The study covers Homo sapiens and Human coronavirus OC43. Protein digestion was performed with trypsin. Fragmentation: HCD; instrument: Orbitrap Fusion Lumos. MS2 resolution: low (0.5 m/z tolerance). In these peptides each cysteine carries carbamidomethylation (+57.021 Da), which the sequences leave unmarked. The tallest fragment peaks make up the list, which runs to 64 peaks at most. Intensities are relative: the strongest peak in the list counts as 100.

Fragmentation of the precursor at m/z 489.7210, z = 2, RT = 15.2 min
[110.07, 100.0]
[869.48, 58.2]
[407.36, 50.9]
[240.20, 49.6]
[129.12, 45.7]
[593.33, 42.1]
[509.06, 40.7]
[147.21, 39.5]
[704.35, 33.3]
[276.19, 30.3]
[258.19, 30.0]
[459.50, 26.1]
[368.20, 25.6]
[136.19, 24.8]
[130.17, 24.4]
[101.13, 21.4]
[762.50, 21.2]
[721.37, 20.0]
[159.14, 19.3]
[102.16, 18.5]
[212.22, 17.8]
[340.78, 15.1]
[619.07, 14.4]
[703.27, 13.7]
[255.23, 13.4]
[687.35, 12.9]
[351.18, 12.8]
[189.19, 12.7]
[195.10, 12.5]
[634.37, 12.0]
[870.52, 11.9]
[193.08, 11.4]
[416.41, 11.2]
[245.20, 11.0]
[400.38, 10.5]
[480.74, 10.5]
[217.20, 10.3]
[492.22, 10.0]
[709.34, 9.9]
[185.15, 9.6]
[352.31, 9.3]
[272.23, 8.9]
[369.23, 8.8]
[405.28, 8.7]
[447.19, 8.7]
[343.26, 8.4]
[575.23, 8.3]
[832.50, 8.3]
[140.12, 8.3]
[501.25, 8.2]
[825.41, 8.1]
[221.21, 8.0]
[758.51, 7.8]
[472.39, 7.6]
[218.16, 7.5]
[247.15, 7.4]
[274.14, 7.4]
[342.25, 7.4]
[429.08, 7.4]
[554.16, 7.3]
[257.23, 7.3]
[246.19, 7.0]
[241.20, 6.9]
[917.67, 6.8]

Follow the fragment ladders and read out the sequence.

The precursor m/z of 489.7210 at charge 2+ translates to a neutral mass of 977.427 Da.

The y ions, taken from the C-terminus, build up from water plus a proton (19.018):
y1 147.21: +128.19 = K/Q
y2 276.19: +128.98 = E
y3 407.36: +131.17 = M
y4 593.33: +185.97 = W
y5 721.37: +128.04 = K/Q
From the end of the y ladder to the whole peptide (MH+): 257.06 = a gap that may be A + W, or C(+57.02) + P, or E + K/Q, or R + T (this step gives no order)

Here is the b series, read from the N-terminus and starting from a proton (1.007):
b2 258.19: +257.18 = a gap that may be A + W, or C(+57.02) + P, or E + K/Q, or R + T (this step gives no order)
b ion 703.27: +445.08 = an open gap
MH+ minus water minus the last b ion: 257.15 = a gap that may be A + W, or C(+57.02) + P, or E + K/Q, or R + T (this step gives no order)

From these steps alone: [gap 257.18](K/Q)WME(K/Q).

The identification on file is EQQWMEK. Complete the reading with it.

257.18 Da is EQ, whose residues add up to 257.101.
The whole peptide comes to 977.428 Da, against 977.427 measured.

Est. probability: 0.95
Fragment ions:
147.21,y1
276.19,y2
407.36,y3
593.33,y4
721.37,y5
258.19,b2
703.27,b5
129.12,y1-H2O
704.35,y5-NH3
240.20,b2-H2O
368.20,b3-H2O
554.16,b4-H2O
832.50,b6 or y6-NH3
480.74,precursor-H2O^2+
159.14,immonium W